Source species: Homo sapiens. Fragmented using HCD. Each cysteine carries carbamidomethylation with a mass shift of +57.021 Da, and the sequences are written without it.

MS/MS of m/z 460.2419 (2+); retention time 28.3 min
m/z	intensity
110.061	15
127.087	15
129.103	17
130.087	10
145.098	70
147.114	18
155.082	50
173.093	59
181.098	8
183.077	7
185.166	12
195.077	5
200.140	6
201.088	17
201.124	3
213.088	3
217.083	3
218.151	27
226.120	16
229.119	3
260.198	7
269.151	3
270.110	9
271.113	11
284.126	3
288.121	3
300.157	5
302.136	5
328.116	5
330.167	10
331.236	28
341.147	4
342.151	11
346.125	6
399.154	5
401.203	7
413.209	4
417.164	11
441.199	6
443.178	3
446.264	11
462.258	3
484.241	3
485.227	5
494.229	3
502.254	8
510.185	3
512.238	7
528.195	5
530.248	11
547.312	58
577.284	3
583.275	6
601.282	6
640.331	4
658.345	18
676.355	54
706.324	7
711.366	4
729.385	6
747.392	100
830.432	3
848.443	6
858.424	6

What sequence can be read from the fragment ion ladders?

For precursor m/z 460.2419 and charge 2+: neutral mass 918.469 Da.

y ions in order from the C-terminus, measured from water plus a proton (19.018):
y1 147.114: +128.096 = K
y2 218.151: +71.037 = A
y3 331.236: +113.085 = L/I
y4 446.264: +115.028 = D
y5 547.312: +101.048 = T
y6 676.355: +129.043 = E
y7 747.392: +71.037 = A
y8 848.443: +101.051 = T
What is left from the last y ion to MH+: 71.03 = A

matched_peptide = ATAETDLAK; calculated_mass = 918.466 Da. Note that the steps do not separate L from I.

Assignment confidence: 0.99
Peak assignments:
147.11  y1
218.15  y2
331.24  y3
446.26  y4
547.31  y5
676.36  y6
747.39  y7
848.44  y8
173.09  b2
129.10  y1-H2O
130.09  y1-NH3
200.14  y2-H2O
201.12  y2-NH3
658.35  y6-H2O
330.17  y6-NH3^2+
729.39  y7-H2O
830.43  y8-H2O
155.08  b2-H2O
226.12  b3-H2O
145.10  a2
183.08  internal-AE-H2O
201.09  internal-AE
217.08  internal-TD
229.12  internal-DL
284.13  internal-TAE-H2O
300.16  internal-DLA
302.14  internal-TAE
328.12  internal-ETD-H2O
346.13  internal-ETD
401.20  internal-TDLA
417.16  internal-AETD